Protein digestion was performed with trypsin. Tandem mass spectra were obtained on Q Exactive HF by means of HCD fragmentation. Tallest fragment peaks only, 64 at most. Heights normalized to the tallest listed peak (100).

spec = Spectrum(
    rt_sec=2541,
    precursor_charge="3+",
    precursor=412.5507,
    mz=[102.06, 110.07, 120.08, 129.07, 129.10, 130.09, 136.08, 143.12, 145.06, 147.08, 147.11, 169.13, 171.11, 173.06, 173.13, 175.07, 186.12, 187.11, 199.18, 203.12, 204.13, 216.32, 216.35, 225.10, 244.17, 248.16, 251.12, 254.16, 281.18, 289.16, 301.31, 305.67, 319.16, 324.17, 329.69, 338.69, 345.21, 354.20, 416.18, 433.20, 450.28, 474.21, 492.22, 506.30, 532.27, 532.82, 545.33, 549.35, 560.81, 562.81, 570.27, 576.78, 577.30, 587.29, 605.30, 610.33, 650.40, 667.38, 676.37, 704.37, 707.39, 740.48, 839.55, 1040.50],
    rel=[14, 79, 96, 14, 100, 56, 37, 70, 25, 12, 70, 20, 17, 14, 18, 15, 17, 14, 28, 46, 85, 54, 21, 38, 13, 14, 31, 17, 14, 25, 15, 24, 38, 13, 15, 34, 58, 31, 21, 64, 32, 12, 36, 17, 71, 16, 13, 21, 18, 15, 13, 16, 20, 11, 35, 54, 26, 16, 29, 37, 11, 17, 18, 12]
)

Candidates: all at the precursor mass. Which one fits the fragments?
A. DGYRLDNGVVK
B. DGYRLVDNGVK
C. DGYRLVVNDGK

Final answer: C, DGYRLVVNDGK.

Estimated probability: 99%
Peak identities: y(1)-H2O at 129.10 | y(1)-NH3 at 130.09 | imm. Y at 136.08 | a(2) at 145.06 | y(1) at 147.11 | b(2) at 173.06 | y(2)-H2O at 186.12 | y(2)-NH3 at 187.11 | y(2) at 204.13 | y(3) at 319.16 | y(4)-NH3 at 416.18 | y(4) at 433.20 | b(4)-H2O at 474.21 | b(4) at 492.22 | y(5) at 532.27 | y(10)++ at 560.81 | b(5)-H2O at 587.29 | b(5) at 605.30 | b(6) at 704.37